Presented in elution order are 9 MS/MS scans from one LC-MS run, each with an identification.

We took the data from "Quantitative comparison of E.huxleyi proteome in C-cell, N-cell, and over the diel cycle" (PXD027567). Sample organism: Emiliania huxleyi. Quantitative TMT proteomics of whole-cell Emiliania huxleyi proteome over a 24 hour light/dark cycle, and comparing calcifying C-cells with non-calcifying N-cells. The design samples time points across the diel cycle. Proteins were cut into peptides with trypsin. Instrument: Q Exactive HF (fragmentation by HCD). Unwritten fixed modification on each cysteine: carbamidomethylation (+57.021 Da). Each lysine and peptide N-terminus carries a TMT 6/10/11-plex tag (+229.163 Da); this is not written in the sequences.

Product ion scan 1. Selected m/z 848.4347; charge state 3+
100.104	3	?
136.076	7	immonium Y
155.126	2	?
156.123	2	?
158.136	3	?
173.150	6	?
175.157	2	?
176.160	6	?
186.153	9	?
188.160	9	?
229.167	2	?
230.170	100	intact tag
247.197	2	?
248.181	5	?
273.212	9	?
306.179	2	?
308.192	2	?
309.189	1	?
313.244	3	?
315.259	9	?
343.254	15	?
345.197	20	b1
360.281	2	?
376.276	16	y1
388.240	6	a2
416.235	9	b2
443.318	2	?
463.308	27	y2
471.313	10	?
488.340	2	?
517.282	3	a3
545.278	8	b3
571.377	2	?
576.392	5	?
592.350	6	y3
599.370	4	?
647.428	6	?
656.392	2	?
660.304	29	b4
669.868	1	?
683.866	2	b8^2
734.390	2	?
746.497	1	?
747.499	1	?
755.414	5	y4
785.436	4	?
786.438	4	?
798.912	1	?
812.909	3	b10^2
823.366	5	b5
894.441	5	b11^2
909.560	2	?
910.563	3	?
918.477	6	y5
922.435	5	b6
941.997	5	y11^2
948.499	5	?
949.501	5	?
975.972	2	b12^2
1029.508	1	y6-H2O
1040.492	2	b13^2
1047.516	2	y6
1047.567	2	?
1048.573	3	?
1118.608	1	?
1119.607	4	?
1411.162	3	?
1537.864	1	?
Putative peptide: DAEDYVSKEEYYESK isolated at M+1 (0.99)
Molecular formula: C105[13C]12H175N20[15N]3O39 | Calculated mass: 2541.2731 Da | Observed mass: 2542.282 Da (M+1 peak)

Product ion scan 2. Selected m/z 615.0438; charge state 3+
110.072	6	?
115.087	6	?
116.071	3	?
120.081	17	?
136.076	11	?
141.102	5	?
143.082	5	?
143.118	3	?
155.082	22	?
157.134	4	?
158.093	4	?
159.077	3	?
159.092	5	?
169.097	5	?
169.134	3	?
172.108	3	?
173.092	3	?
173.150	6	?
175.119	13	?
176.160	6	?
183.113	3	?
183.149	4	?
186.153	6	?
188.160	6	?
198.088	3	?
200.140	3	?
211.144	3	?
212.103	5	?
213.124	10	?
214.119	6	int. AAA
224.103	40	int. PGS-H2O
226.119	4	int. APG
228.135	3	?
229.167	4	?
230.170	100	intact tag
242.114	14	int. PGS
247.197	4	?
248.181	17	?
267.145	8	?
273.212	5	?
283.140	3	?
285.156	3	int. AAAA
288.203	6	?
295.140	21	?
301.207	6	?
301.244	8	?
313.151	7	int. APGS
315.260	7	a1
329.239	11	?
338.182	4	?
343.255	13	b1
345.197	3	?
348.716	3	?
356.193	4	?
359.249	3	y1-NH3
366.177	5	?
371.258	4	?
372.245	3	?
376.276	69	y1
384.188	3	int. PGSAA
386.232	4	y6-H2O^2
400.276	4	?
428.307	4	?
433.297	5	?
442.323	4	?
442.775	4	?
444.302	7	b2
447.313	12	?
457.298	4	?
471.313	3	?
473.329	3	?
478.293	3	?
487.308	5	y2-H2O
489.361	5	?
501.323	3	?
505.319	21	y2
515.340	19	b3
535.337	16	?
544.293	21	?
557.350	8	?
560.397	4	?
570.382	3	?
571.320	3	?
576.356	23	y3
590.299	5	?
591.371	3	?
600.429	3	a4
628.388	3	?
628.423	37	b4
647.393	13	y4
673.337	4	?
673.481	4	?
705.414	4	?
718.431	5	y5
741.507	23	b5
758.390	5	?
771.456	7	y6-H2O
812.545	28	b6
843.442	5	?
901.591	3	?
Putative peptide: LTALLAPGSAAAAEK isolated at M+1 (0.99)
Molecular formula: C77[13C]8H146N18[15N]2O24 | Calculated mass: 1841.1028 Da | Observed mass: 1842.110 Da (M+1 peak)

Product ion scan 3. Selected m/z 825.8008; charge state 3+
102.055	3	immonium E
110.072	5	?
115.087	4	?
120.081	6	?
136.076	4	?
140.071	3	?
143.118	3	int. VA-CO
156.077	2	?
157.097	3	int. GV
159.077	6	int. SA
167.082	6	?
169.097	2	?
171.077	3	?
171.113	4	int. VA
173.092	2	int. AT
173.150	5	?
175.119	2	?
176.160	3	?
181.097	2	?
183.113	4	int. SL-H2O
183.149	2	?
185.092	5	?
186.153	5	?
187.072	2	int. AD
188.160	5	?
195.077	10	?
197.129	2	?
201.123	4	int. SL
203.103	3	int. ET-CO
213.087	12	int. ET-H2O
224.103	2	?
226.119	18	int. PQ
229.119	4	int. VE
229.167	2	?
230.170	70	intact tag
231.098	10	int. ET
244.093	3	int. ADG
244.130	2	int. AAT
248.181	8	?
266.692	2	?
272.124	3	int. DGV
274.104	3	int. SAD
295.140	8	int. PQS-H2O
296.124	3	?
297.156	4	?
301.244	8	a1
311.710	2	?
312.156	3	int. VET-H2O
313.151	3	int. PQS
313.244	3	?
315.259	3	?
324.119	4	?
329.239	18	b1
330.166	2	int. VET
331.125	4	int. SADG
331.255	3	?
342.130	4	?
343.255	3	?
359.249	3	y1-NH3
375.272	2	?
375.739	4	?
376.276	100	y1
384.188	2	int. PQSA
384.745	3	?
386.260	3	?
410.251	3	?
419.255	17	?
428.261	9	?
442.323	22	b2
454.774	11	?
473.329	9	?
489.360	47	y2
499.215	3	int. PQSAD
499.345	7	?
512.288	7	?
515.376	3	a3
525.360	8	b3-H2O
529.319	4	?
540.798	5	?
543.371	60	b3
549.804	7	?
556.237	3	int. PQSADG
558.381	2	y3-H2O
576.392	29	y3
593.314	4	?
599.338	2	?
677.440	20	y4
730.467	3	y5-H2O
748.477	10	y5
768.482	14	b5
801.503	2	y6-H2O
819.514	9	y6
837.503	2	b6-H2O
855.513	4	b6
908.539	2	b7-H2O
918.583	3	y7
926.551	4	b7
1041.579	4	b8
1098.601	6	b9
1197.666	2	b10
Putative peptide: VLTPQSADGVETEVAATSLK isolated at M+1 (0.99)
Molecular formula: C102[13C]8H186N24[15N]2O37 | Calculated mass: 2473.3681 Da | Observed mass: 2474.381 Da (M+1 peak)

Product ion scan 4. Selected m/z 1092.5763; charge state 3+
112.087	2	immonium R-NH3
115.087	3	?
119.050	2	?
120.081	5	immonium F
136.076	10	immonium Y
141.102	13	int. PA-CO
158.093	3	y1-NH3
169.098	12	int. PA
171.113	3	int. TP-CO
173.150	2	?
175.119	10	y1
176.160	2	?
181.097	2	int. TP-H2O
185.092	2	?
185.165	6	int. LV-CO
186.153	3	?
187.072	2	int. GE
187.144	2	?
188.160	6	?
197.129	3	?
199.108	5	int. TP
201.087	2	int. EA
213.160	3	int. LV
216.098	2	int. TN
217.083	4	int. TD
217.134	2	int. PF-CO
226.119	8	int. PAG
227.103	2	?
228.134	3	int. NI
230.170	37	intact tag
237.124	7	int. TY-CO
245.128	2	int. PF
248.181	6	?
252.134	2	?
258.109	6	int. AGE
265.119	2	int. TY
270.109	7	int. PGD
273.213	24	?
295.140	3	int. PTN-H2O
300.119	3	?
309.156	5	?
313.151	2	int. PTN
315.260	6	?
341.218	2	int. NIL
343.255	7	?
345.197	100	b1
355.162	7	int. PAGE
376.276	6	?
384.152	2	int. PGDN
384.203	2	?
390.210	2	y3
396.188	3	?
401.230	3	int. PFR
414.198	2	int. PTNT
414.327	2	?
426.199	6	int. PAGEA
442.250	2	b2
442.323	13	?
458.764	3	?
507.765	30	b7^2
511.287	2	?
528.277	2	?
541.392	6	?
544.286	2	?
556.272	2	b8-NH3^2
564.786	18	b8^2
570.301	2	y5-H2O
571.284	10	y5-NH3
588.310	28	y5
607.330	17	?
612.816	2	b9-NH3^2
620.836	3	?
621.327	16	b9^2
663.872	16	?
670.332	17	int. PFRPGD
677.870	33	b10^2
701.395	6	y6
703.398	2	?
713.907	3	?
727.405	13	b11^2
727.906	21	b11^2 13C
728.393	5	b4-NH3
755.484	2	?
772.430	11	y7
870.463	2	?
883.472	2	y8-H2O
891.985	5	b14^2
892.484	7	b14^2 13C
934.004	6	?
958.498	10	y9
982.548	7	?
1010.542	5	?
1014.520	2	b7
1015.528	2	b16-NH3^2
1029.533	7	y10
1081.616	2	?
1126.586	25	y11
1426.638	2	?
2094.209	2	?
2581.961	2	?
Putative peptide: DPFRPGDNILVLTDTYTPAGEALPTNTR isolated at M+2 (0.99)
Molecular formula: C142[13C]4H230N37[15N]O47 | Calculated mass: 3272.6880 Da | Observed mass: 3274.707 Da (M+2 peak)

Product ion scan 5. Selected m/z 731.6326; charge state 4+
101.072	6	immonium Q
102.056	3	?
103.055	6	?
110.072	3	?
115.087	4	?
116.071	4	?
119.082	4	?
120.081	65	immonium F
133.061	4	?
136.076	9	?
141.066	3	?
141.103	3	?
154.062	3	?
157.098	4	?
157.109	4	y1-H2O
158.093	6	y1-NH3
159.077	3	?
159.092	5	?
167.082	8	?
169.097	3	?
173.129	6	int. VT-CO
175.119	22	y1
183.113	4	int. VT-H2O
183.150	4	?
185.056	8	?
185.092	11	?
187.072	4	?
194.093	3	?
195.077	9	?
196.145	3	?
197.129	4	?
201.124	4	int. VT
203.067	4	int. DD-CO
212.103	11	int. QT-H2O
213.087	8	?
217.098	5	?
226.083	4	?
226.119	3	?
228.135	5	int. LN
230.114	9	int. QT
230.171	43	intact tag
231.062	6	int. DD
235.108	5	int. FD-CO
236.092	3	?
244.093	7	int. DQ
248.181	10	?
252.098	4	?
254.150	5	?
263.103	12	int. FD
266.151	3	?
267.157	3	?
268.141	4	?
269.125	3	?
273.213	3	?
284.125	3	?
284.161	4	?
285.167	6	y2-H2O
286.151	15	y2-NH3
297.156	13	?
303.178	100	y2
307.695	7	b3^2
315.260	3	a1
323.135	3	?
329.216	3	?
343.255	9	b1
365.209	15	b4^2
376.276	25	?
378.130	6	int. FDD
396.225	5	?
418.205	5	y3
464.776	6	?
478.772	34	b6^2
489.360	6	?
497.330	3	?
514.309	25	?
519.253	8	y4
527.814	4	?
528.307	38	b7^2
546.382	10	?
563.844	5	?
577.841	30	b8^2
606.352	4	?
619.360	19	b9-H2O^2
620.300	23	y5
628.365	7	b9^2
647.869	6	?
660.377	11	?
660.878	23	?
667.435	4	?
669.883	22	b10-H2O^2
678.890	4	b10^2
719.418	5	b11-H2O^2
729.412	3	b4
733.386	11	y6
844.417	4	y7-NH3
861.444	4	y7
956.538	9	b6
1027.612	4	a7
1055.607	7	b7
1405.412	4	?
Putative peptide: LRDDLNVVTTVFDDQTQLTTDQR isolated at M+1 (0.99)
Molecular formula: C121[13C]4H205N34[15N]O45 | Calculated mass: 2921.4933 Da | Observed mass: 2922.501 Da (M+1 peak)

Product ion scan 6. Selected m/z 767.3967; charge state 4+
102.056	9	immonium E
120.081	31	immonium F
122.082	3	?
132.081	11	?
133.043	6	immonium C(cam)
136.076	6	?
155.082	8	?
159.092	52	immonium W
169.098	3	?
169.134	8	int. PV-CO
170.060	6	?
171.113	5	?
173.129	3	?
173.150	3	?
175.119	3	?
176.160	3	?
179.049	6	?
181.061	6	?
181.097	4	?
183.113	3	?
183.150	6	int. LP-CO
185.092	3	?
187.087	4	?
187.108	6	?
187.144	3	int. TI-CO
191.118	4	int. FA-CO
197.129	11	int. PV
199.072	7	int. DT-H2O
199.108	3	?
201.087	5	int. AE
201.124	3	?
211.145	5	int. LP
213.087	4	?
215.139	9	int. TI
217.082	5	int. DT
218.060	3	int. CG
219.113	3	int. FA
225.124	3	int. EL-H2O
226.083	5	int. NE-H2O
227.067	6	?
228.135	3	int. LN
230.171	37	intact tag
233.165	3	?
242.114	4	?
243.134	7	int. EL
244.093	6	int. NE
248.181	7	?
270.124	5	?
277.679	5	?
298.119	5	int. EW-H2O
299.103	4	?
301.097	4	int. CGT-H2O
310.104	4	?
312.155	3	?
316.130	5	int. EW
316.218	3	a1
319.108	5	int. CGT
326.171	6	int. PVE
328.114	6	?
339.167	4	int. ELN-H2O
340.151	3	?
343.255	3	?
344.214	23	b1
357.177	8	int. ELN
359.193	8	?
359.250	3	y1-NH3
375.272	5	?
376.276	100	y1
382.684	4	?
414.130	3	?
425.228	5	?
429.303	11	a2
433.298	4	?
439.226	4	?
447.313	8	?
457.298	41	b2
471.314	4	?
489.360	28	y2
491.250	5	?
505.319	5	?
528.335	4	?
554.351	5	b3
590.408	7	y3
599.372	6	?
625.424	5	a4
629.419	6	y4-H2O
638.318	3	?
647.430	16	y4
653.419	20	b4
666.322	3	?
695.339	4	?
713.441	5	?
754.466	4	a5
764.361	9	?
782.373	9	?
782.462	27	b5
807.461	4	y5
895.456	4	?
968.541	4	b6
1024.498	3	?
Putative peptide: NLPVEWEDTELNELFAECGTIK isolated at M+1 (0.99)
Molecular formula: C131[13C]8H215N29[15N]2O44S | Calculated mass: 3064.5469 Da | Observed mass: 3065.558 Da (M+1 peak)

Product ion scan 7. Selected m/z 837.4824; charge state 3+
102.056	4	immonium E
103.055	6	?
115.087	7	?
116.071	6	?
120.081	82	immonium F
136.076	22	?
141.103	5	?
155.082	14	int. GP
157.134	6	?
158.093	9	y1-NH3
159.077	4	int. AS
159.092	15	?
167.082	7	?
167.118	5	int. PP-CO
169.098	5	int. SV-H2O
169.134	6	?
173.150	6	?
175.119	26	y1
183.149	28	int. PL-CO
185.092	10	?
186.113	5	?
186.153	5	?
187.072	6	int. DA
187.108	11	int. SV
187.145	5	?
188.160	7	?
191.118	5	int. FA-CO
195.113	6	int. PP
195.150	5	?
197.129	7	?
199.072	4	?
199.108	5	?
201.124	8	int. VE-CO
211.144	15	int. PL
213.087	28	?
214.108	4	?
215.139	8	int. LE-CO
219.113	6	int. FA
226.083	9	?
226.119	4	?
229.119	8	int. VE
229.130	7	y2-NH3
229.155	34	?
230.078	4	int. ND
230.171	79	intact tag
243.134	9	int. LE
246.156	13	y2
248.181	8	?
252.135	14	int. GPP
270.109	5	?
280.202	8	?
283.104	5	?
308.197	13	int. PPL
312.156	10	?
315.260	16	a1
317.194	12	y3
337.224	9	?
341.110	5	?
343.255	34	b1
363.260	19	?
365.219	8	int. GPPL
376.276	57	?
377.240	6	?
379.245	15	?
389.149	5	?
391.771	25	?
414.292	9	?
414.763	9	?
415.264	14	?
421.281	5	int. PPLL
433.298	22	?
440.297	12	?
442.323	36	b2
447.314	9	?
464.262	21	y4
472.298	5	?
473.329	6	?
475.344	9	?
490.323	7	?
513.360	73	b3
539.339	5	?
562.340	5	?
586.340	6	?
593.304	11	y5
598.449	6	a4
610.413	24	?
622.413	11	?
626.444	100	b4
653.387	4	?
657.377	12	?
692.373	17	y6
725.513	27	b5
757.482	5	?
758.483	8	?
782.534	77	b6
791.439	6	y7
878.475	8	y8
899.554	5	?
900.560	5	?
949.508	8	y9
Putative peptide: LVALVGPPLLENDASVVEFAAR isolated at M+1 (0.99)
Molecular formula: C112[13C]4H190N27[15N]O33 | Calculated mass: 2508.4155 Da | Observed mass: 2509.425 Da (M+1 peak)

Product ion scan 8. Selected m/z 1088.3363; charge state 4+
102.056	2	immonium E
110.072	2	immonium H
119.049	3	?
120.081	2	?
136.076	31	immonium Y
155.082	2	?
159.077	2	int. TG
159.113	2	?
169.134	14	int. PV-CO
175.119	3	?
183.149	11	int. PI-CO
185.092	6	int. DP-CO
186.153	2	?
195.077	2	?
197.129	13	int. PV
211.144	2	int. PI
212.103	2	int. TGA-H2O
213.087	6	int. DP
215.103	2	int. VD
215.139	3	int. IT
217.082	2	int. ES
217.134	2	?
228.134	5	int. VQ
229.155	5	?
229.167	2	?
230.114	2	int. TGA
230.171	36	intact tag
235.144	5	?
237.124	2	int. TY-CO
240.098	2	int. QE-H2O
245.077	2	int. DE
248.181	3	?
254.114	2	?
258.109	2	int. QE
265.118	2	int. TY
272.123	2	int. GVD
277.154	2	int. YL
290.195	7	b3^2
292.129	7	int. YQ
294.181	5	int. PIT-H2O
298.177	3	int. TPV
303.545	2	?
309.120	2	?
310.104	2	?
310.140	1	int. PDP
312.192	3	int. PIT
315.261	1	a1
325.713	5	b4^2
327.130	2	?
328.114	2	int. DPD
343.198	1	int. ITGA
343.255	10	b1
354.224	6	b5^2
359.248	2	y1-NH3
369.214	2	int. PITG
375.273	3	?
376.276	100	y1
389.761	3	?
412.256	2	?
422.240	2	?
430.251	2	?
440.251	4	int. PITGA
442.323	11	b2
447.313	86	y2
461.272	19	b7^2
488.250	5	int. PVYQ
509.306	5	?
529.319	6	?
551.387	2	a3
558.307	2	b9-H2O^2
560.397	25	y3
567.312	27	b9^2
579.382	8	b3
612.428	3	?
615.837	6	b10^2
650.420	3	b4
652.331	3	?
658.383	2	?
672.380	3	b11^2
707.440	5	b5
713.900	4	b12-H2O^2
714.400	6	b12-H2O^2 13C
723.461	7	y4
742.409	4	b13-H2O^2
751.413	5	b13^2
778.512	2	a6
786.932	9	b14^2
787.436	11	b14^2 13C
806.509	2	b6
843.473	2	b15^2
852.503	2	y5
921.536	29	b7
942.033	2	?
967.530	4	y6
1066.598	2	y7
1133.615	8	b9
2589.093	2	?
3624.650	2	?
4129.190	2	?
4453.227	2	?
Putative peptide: LVHAGVDPDPITGAILTPVYQSTTYVQESVDEYLAK isolated at M+2 (0.98)
Molecular formula: C192[13C]8H313N43[15N]2O62 | Calculated mass: 4347.2932 Da | Observed mass: 4349.316 Da (M+2 peak)

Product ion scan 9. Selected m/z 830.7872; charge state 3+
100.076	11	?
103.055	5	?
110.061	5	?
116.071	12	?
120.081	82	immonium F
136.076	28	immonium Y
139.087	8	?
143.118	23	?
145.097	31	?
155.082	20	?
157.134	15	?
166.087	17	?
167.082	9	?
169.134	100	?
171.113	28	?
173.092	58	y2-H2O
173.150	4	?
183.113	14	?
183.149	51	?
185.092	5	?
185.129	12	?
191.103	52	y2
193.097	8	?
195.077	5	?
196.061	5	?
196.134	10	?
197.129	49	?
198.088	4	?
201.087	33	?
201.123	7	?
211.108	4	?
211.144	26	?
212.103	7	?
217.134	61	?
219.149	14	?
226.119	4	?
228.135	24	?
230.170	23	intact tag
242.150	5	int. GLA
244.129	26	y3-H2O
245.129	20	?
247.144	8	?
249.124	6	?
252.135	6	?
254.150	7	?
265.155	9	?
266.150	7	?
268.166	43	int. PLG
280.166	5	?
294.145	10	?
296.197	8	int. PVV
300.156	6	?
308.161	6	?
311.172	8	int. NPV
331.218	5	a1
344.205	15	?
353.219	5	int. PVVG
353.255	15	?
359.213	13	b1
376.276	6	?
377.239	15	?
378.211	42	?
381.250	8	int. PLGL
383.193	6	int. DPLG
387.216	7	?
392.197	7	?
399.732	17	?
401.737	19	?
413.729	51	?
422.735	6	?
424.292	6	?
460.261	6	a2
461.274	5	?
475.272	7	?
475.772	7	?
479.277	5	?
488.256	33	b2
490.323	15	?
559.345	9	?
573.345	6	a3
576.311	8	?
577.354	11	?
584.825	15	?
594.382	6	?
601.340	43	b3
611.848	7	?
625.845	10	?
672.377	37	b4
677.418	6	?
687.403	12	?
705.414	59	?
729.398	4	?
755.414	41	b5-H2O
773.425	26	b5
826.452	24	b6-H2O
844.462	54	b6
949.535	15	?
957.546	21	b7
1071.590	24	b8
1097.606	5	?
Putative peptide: EELATALNPVVGYFDPLGLATA (0.90)
Molecular formula: C112[13C]4H181N24[15N]O35 | Calculated mass: 2489.3256 Da | Error: +5.7 ppm | Observed mass: 2489.340 Da | Cleavage: one end was not made by the enzyme